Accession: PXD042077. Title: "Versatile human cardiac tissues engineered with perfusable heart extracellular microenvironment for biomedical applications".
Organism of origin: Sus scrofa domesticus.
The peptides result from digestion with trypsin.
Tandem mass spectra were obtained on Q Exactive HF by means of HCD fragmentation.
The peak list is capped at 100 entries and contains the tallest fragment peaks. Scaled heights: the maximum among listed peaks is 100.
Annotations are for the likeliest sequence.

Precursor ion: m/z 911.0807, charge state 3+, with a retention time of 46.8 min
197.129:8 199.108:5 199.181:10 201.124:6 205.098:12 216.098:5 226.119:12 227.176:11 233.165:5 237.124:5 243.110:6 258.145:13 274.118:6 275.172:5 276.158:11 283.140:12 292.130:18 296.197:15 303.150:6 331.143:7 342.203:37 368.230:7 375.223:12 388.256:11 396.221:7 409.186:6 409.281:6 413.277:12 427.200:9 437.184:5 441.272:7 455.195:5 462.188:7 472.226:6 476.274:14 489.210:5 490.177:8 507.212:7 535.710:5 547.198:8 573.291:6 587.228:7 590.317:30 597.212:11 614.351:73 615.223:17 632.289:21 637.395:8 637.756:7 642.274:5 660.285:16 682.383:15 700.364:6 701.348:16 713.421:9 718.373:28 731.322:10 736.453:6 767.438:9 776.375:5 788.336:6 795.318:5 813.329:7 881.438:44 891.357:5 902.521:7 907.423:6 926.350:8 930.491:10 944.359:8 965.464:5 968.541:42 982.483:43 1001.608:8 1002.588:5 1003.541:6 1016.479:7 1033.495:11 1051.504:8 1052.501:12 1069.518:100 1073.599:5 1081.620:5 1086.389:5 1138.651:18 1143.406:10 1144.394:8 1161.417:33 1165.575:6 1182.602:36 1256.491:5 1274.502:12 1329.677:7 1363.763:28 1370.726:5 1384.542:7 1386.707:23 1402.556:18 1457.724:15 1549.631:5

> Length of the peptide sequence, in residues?
Its length is 24 residues.

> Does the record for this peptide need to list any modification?
Yes, report carbamidomethylation on C5 and carbamidomethylation on C9.

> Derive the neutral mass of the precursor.
2730.220 Da = 3 × (m/z − 1.00728).

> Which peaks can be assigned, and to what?
  276.158 y2 +EK
  375.223 y3 +V
  476.274 y4 +T
  590.317 y5 +N
  718.373 y6 +Q
  881.438 y7 +Y
  982.483 y8 +T
  1069.518 y9 +S
  1182.602 y10 +L
  1329.677 y11 +F
  1386.707 y12 +G
  1457.724 y13 +A
  205.098 b2 +FG
  292.130 b3 +S
  455.195 b4 +Y
  615.223 b5 +C[+57.0215]
  813.329 b7 +PT
  944.359 b8 +M
  1161.417 b10 +C[+57.0215]G
  1274.502 b11 +I
  1402.556 b13 +AG
  1549.631 b14 +F
  258.145 y2-18
  573.291 y5-17
  700.364 y6-18
  701.348 y6-17
  965.464 y8-17
  1051.504 y9-18
  1052.501 y9-17
  1165.575 y10-17
  274.118 b3-18
  437.184 b4-18
  597.212 b5-18
  795.318 b7-18
  926.350 b8-18
  1086.389 b9-18
  1143.406 b10-18
  1256.491 b11-18
  1384.542 b13-18
  427.200 a4
  587.228 a5
  199.108 internal-PT
  201.124 internal-LS
  216.098 internal-NT
  243.110 internal-QN
  331.143 internal-C[+57.0215]GI
  462.188 internal-MC[+57.0215]GI
  490.177 internal-C[+57.0215]PTM
  547.198 internal-PTMC[+57.0215]G
  660.285 internal-PTMC[+57.0215]GI

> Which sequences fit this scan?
{"FGSYC[+57.0215]PTMC[+57.0215]GIAGFLSTYQNTVEK": "99%"}

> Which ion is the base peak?
The ion y9 accounts for m/z 1069.518: the last 9 residues (STYQNTVEK), charge 1+.

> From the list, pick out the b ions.
b2, b3, b4, b5, b7, b8, b10, b11, b13 and b14.

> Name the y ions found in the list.
y2, y3, y4, y5, y6, y7, y8, y9, y10, y11, y12 and y13.

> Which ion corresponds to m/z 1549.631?
Peak m/z 1549.631 -> b14: the first 14 residues (FGSYCPTMCGIAGF), charge 1+.